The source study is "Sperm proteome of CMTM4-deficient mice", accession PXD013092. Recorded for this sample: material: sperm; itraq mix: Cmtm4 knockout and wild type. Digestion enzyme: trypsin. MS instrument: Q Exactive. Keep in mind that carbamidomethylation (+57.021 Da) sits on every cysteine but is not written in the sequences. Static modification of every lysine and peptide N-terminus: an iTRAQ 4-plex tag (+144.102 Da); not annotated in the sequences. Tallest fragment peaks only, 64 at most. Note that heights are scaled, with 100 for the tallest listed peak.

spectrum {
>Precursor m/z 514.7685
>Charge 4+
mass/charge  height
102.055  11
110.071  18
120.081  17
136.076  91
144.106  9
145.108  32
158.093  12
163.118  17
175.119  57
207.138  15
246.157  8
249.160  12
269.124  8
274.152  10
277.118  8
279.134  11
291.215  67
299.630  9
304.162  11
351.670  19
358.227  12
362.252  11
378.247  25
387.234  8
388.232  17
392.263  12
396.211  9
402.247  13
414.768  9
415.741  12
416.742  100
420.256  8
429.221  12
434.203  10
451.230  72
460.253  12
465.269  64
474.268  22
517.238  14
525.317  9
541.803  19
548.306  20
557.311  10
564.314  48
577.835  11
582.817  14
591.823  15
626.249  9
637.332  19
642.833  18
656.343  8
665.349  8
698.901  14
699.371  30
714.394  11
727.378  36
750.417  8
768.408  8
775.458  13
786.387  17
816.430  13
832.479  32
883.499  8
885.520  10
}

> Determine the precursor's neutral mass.
Result 2055.045 Da; calc: (m/z − 1.00728) × 4.

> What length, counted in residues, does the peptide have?
The peptide has 15 residues.

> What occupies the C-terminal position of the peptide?
It is arginine (R).

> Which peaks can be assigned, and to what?
175.12 = y1 +R | 304.16 = y2 +E | 451.23 = y3 +F | 564.31 = y4 +I | 727.38 = y5 +Y | 775.46 = b4 | 388.23 = b4^2 | 832.48 = b5 +G | 416.74 = b5^2 | 465.27 = b6^2 +P | 557.31 = b8^2 +PS | 665.35 = b10^2 +SE | 158.09 = y1-NH3 | 434.20 = y3-NH3 | 548.31 = b8-H2O^2 | 591.82 = b9-H2O^2 | 656.34 = b10-H2O^2 | 277.12 = FE internal | 102.06 = E immonium | 120.08 = F immonium | 136.08 = Y immonium | 145.11 = whole tag

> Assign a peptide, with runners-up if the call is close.
KTEQGPPSSEYIFER [99%]

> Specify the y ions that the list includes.
y1, y2, y3, y4 and y5.

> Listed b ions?
b4, b5, b6, b8 and b10.

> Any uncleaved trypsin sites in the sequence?
1 (after K1).

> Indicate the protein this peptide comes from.
Ornithine aminotransferase, mitochondrial (Oat, P29758), residues 32 to 46.